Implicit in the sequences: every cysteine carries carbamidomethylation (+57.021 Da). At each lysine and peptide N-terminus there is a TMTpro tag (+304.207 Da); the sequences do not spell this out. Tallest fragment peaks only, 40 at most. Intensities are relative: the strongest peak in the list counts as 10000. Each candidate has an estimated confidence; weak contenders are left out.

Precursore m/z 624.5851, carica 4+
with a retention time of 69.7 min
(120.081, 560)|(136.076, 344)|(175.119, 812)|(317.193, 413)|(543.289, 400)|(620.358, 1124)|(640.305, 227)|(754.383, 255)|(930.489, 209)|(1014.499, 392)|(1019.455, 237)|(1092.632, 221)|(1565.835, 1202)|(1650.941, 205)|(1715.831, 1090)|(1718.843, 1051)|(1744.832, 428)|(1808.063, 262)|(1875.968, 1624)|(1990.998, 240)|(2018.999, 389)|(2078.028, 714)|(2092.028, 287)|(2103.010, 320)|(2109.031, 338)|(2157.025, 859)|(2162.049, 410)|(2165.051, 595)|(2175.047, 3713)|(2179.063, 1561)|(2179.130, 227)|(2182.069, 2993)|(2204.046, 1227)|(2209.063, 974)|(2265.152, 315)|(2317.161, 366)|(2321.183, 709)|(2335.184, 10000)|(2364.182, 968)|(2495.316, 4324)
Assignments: nothing assigned
Candidate sequences: no peptide assigned

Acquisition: Origin (species): Rattus norvegicus. Experimental condition: material: hippocampus; time: aged (70 weeks old at start); tmt mix: ethanol gavage and water gavage rats; fraction: 14. Digested with trypsin. The mass spectrometer used for acquisition was Q Exactive HF.